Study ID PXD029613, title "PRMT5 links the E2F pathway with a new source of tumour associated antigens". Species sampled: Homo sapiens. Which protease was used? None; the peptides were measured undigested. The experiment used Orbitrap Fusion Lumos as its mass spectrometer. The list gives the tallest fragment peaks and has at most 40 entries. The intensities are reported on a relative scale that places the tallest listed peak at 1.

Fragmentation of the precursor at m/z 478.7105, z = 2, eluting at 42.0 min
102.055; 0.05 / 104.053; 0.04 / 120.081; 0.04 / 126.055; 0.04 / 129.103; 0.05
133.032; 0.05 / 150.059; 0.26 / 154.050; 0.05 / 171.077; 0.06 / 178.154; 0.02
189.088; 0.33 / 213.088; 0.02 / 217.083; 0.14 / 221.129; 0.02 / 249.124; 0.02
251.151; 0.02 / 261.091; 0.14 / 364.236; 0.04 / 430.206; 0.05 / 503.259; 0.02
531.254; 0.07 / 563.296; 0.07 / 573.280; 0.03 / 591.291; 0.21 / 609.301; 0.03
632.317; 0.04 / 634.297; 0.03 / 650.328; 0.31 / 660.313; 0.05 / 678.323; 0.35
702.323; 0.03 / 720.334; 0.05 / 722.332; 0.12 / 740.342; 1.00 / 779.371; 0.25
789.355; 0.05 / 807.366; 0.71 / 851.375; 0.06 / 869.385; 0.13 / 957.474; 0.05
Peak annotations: 150.059 y1 | 740.342 y6 | 869.385 y7 | 217.083 b2 | 430.206 b4 | 531.254 b5 | 678.323 b6 | 807.366 b7 | 261.091 y2-18 | 722.332 y6-18 | 851.375 y7-18 | 660.313 b6-18 | 789.355 b7-18 | 189.088 a2 | 503.259 a5 | 650.328 a6 | 779.371 a7 | 221.129 int TF-28 | 249.124 int TF | 102.055 E immonium | 104.053 M immonium | 120.081 F immonium
Sequence: SEGRTFEM (99%)
Molecular formula: C39H61N11O15S; Theoretical neutral mass: 955.4069 Da; Share of listed intensity explained: 83%; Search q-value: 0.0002; Species: Homo sapiens; Residues the ladder does not order: G3-R4